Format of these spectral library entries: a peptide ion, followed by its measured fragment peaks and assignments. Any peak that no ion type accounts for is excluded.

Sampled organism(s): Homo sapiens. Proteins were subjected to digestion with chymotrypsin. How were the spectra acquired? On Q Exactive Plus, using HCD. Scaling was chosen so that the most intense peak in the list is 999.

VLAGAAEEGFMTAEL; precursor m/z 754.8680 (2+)
102.055, 215 <imm. E>
104.053, 246 <imm. M>
120.081, 333 <imm. F>
132.102, 265 <y(1)>
145.097, 117 <int TA-CO>
155.081, 84 <int TA-H2O>
173.092, 388 <int TA>
185.164, 470 <a(2)>
200.103, 61 <int AGA>
201.087, 470 <int AE>
205.098, 51 <int GF>
213.159, 482 <b(2)>
215.084, 153 <int MT-H2O>
233.095, 46 <int MT>
242.149, 42 <int LAG>
243.133, 999 <y(2)-H2O>
261.144, 176 <y(2)>
284.196, 107 <b(3)>
302.133, 191 <int TAE>
313.186, 72 <int LAGA>
332.181, 54 <y(3)>
341.217, 50 <b(4)>
412.255, 114 <b(5)>
433.175, 52 <int MTAE>
455.296, 51 <a(6)>
483.292, 85 <b(6)>
612.337, 83 <b(7)>
741.378, 87 <b(8)>
798.398, 194 <b(9)>
917.470, 59 <a(10)>
927.452, 64 <b(10)-H2O>
945.465, 316 <b(10)>
1076.506, 91 <b(11)>
1159.543, 98 <b(12)-H2O>
Confidence in the match: almost certain, 99%

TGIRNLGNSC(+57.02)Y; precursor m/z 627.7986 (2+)
131.082, 72 <a(2)>
133.043, 999 <imm. C(cam)>
136.076, 628 <imm. Y>
159.077, 142 <b(2)>
172.071, 74 <int GN>
182.081, 562 <y(1)>
202.082, 88 <int NS>
220.075, 94 <int SC(+57.02)-CO>
248.070, 463 <int SC(+57.02)>
259.103, 157 <int GNS>
324.101, 232 <y(2)-H2O>
342.111, 849 <y(2)>
404.726, 93 <b(8)-H2O++>
405.216, 124 <b(8)-NH3++>
413.730, 240 <b(8)++>
428.261, 180 <b(4)>
429.142, 137 <y(3)>
448.241, 417 <b(9)-H2O++>
457.246, 581 <b(9)++>
528.751, 66 <b(10)-NH3++>
542.306, 248 <b(5)>
638.359, 71 <b(6)-NH3>
655.388, 476 <b(6)>
712.409, 508 <b(7)>
798.457, 117 <a(8)>
809.423, 95 <b(8)-NH3>
826.451, 878 <b(8)>
885.488, 509 <a(9)>
895.474, 442 <b(9)-H2O>
896.466, 230 <b(9)-NH3>
913.483, 821 <b(9)>
983.444, 150 <y(8)>
1045.525, 155 <a(10)>
1056.481, 91 <b(10)-NH3>
1073.511, 239 <b(10)>
Confidence in the match: almost certain, 99%

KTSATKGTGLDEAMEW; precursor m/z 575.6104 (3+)
102.055, 218 <imm. E>
104.053, 235 <imm. M>
159.092, 393 <b(3)++>
205.097, 999 <y(1)>
230.150, 88 <b(2)>
316.130, 517 <y(2)-H2O>
334.139, 71 <y(2)>
388.219, 63 <b(4)>
471.256, 58 <b(5)-H2O>
489.268, 53 <b(5)>
530.787, 140 <b(11)++>
586.297, 78 <b(12)-H2O++>
595.306, 170 <b(12)++>
621.821, 148 <b(13)-H2O++>
630.826, 382 <b(13)++>
687.335, 57 <b(14)-H2O++>
696.343, 133 <b(14)++>
760.866, 85 <b(15)++>
1260.641, 92 <b(13)>
Confidence in the match: almost certain, 99%